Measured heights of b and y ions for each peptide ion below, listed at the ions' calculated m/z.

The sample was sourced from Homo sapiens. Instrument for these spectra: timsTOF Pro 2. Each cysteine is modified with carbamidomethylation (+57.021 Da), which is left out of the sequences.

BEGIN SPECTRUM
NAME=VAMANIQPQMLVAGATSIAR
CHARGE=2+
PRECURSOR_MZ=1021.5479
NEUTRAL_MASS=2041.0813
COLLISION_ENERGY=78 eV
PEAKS
175.119 0.208 = y1
246.156 0.188 = y2
302.153 0.425 = b3
359.240 0.390 = y3
373.190 0.503 = b4
446.272 0.201 = y4
487.233 0.442 = b5
547.320 0.286 = y5
600.317 0.555 = b6
618.357 0.240 = y6
675.378 0.532 = y7
728.376 0.445 = b7
746.416 0.591 = y8
825.429 0.143 = b8
845.484 0.588 = y9
953.487 0.179 = b9
958.568 0.227 = y10
1084.528 0.120 = b10
1089.609 0.159 = y11
1197.612 0.192 = b11
1217.667 0.039 = y12
1296.680 0.097 = b12
1314.720 1.000 = y13
1367.717 0.110 = b13
1442.778 0.624 = y14
1555.862 0.146 = y15
1596.824 0.065 = b16
1669.905 0.149 = y16
1740.943 0.081 = y17
END SPECTRUM

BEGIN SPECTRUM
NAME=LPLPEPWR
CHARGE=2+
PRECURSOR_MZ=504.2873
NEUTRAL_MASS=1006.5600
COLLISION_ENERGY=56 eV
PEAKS
175.119 0.090 = y1
211.144 0.090 = b2
324.228 0.038 = b3
361.198 0.131 = y2
458.251 0.502 = y3
587.294 0.090 = y4
684.346 1.000 = y5
797.430 0.086 = y6
894.483 0.062 = y7
END SPECTRUM

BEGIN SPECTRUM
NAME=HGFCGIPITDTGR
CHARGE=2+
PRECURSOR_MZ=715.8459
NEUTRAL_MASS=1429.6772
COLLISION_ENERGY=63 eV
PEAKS
175.119 0.046 = y1
195.088 0.203 = b2
232.140 0.054 = y2
333.188 0.322 = y3
342.156 0.176 = b3
448.215 0.077 = y4
502.187 0.086 = b4
549.263 0.037 = y5
559.208 0.178 = b5
662.347 0.064 = y6
672.292 0.280 = b6
759.400 1.000 = y7
769.345 0.031 = b7
872.484 0.075 = y8
882.429 0.052 = b8
929.505 0.258 = y9
983.477 0.028 = b9
1089.536 0.162 = y10
1098.504 0.065 = b10
1199.551 0.027 = b11
1236.604 0.120 = y11
1293.626 0.293 = y12
END SPECTRUM

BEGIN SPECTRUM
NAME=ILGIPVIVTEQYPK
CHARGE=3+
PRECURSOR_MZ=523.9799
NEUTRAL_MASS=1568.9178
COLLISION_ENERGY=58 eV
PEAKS
227.175 0.930 = b2
244.166 0.480 = y2
284.197 0.890 = b3
397.281 0.760 = b4
407.229 1.000 = y3
494.334 0.610 = b5
765.378 0.230 = y6
864.446 0.560 = y7
END SPECTRUM

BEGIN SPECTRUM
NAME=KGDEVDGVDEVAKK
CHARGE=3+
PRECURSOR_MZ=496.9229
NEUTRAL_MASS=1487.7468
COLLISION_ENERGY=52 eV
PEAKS
147.113 0.355 = y1
186.124 0.180 = b2
265.134 0.168 = b5++
275.208 1.000 = y2
301.151 0.664 = b3
346.245 0.375 = y3
430.193 0.449 = b4
445.313 0.090 = y4
529.262 0.547 = b5
574.356 0.312 = y5
644.289 0.164 = b6
689.383 0.258 = y6
701.310 0.414 = b7
788.451 0.289 = y7
800.378 0.094 = b8
845.473 0.395 = y8
915.405 0.359 = b9
960.500 0.348 = y9
END SPECTRUM

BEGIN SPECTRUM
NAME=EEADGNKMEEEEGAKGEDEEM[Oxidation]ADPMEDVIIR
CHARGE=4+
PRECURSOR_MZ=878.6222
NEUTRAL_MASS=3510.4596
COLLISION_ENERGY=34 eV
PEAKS
175.119 0.933 = y1
401.287 0.719 = y3
486.763 0.843 = y8++
500.355 0.607 = y4
615.382 0.101 = y5
744.425 0.596 = y6
760.296 0.303 = b14++
875.466 0.461 = y7
972.518 1.000 = y8
974.889 0.730 = b18++
1087.545 0.225 = y9
1133.442 0.820 = b10
1704.702 0.101 = b16
END SPECTRUM

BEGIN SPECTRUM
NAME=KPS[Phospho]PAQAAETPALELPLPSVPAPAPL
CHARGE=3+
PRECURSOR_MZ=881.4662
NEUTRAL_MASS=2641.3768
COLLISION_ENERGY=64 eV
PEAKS
226.155 0.082 = b2
229.155 1.000 = y2
281.125 0.112 = b5++
300.192 0.107 = y3
345.155 0.020 = b6++
380.673 0.144 = b7++
397.245 0.169 = y4
468.282 0.121 = y5
480.713 0.127 = b9++
490.206 0.047 = b4
531.237 0.116 = b10++
561.243 0.134 = b5
565.334 0.427 = y6
579.763 0.096 = b11++
615.282 0.104 = b12++
664.403 0.069 = y7
671.824 0.123 = b13++
689.302 0.164 = b6
736.345 0.129 = b14++
760.339 0.185 = b7
792.887 0.113 = b15++
831.376 0.136 = b8
841.413 0.201 = b16++
848.488 0.150 = y9
897.956 0.126 = b17++
946.482 0.131 = b18++
960.419 0.167 = b9
961.572 0.035 = y10
989.998 0.066 = b19++
1058.625 0.191 = y11
1061.466 0.109 = b10
1088.058 0.104 = b21++
1123.577 0.071 = b22++
1171.708 0.102 = y12
1229.556 0.061 = b12
1300.751 0.045 = y13
1342.640 0.038 = b13
1471.683 0.064 = b14
1581.925 0.045 = y16
1584.767 0.061 = b15
1681.820 0.076 = b16
1794.904 0.047 = b17
END SPECTRUM

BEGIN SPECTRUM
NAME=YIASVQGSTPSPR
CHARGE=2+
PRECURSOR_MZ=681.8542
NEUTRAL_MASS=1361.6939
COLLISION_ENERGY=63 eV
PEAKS
272.172 0.364 = y2
277.155 0.341 = b2
348.192 0.364 = b3
359.204 0.353 = y3
435.224 0.335 = b4
456.257 0.642 = y4
557.304 0.387 = y5
644.336 0.225 = y6
701.358 0.804 = y7
829.416 1.000 = y8
928.485 0.364 = y9
1015.517 0.625 = y10
1086.554 0.780 = y11
1199.638 0.272 = y12
END SPECTRUM

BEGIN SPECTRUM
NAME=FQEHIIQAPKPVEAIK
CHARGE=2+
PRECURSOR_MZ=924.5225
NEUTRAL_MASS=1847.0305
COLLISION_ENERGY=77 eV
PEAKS
260.197 0.214 = y2
276.134 0.239 = b2
331.234 0.235 = y3
405.177 0.336 = b3
460.277 0.214 = y4
542.236 1.000 = b4
559.345 0.249 = y5
655.320 0.623 = b5
656.398 0.145 = y6
768.404 0.478 = b6
784.493 0.253 = y7
881.545 0.363 = y8
896.462 0.194 = b7
952.583 0.211 = y9
967.500 0.370 = b8
1064.552 0.125 = b9
1080.641 0.149 = y10
1192.647 0.066 = b10
1193.725 0.408 = y11
1306.809 0.104 = y12
1388.769 0.138 = b12
1443.868 0.197 = y13
1517.811 0.073 = b13
1588.848 0.201 = b14
1701.932 0.066 = b15
END SPECTRUM

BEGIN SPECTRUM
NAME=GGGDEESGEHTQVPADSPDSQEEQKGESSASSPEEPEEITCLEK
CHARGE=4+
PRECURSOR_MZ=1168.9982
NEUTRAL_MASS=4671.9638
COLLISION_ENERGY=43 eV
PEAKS
115.050 0.095 = b2
147.113 0.758 = y1
172.072 0.137 = b3
276.155 0.149 = y2
287.099 0.117 = b4
389.239 0.067 = y3
416.141 0.115 = b5
545.184 0.083 = b6
549.270 0.209 = y4
559.774 0.658 = y9++
592.726 0.164 = b12++
632.216 0.042 = b7
642.260 0.132 = b13++
650.318 0.725 = y5
689.237 0.020 = b8
690.787 0.085 = b14++
726.305 0.107 = b15++
737.343 0.214 = y12++
763.402 0.339 = y6
780.859 0.142 = y13++
783.819 0.090 = b16++
818.280 0.130 = b9
824.375 0.102 = y14++
827.335 0.063 = b17++
859.893 0.112 = y15++
892.444 0.264 = y7
933.375 0.072 = b19++
955.339 0.137 = b10
1021.487 0.262 = y8
1040.920 0.067 = b21++
1056.386 0.150 = b11
1104.005 0.058 = y20++
1105.441 0.092 = b22++
1118.540 1.000 = y9
1168.034 0.112 = y21++
1184.445 0.267 = b12
1232.555 0.105 = y22++
1233.992 0.090 = b24++
1247.582 0.324 = y10
1283.513 0.940 = b13
1297.077 0.060 = y23++
1298.039 0.089 = b25++
1326.550 0.097 = b26++
1376.625 0.269 = y11
1380.566 0.125 = b14
1391.071 0.115 = b27++
1404.622 0.110 = y25++
1434.587 0.075 = b28++
1451.603 0.078 = b15
1462.135 0.107 = y26++
1473.678 0.474 = y12
1478.103 0.083 = b29++
1510.662 0.020 = y27++
1513.622 0.072 = b30++
1554.178 0.119 = y28++
1557.138 0.065 = b31++
1560.710 0.135 = y13
1566.630 0.089 = b16
1600.654 0.095 = b32++
1611.691 0.040 = y29++
1647.210 0.043 = y30++
1647.742 0.107 = y14
1653.662 0.130 = b17
1695.736 0.095 = y31++
1713.702 0.077 = b34++
1718.779 0.037 = y15
1750.715 0.089 = b18
1778.223 0.065 = b35++
1805.811 0.017 = y16
1865.742 0.080 = b19
1892.843 0.073 = y17
1928.353 0.095 = y35++
1952.774 0.115 = b20
1955.792 0.092 = b38++
1992.874 0.015 = y36++
END SPECTRUM

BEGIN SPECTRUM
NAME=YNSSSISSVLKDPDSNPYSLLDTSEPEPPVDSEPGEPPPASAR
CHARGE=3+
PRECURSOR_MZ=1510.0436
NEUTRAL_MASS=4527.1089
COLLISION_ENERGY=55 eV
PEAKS
404.225 0.300 = y4
452.178 0.392 = b4
501.278 0.467 = y5
539.210 0.150 = b5
598.331 0.425 = y6
652.294 0.608 = b6
695.383 1.000 = y7
753.365 0.550 = y15++
801.892 0.583 = y16++
896.423 0.750 = b17++
914.939 0.567 = y18++
978.500 0.542 = y10
1038.510 0.392 = b10
1107.543 0.175 = y11
1134.555 0.467 = b21++
1166.605 0.250 = b11
1187.556 0.650 = y23++
1194.575 0.200 = y12
1281.632 0.075 = b12
1309.602 0.367 = y13
1378.685 0.325 = b13
1463.677 0.375 = b27++
1493.712 0.342 = b14
1505.723 0.183 = y15
1512.204 0.425 = b28++
1580.744 0.242 = b15
1602.776 0.500 = y16
1624.249 0.417 = y31++
1694.787 0.150 = b16
1731.818 0.208 = y17
1828.871 0.258 = y18
1957.914 0.075 = y19
END SPECTRUM

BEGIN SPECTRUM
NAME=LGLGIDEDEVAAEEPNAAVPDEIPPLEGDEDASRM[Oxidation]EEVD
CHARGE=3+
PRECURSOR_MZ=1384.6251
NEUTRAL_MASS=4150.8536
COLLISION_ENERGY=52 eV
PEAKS
134.045 0.571 = y1
233.113 0.320 = y2
284.197 0.249 = b3
341.218 0.089 = b4
441.187 0.177 = y7++
454.302 0.216 = b5
569.329 0.201 = b6
638.234 0.098 = y5
698.372 0.077 = b7
794.335 0.124 = y6
813.399 0.234 = b8
854.354 0.272 = y15++
881.367 0.222 = y7
902.881 1.000 = y16++
942.441 0.302 = b9
952.404 0.423 = y8
959.423 0.139 = y17++
1041.510 0.420 = b10
1067.431 0.095 = y9
1112.547 0.192 = b11
1129.984 0.420 = y20++
1183.584 0.476 = b12
1196.474 0.104 = y10
1250.555 0.062 = y23++
1311.500 0.127 = y11
1312.627 0.275 = b13
1356.103 0.210 = y25++
1368.522 0.308 = y12
1420.624 0.139 = y26++
1441.669 0.317 = b14
1497.565 0.157 = y13
1610.649 0.033 = y14
1652.765 0.077 = b16
1707.701 0.157 = y15
1723.802 0.104 = b17
1794.839 0.056 = b18
1804.754 0.674 = y16
1893.908 0.180 = b19
1895.860 0.145 = b36++
1917.838 0.027 = y17
END SPECTRUM

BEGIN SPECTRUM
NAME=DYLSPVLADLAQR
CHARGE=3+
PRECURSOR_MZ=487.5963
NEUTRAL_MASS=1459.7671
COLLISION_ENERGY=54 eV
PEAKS
279.098 0.857 = b2
374.215 0.746 = y3
479.214 0.984 = b4
602.326 0.841 = y5
673.363 0.968 = y6
673.377 0.476 = y12++
786.447 1.000 = y7
END SPECTRUM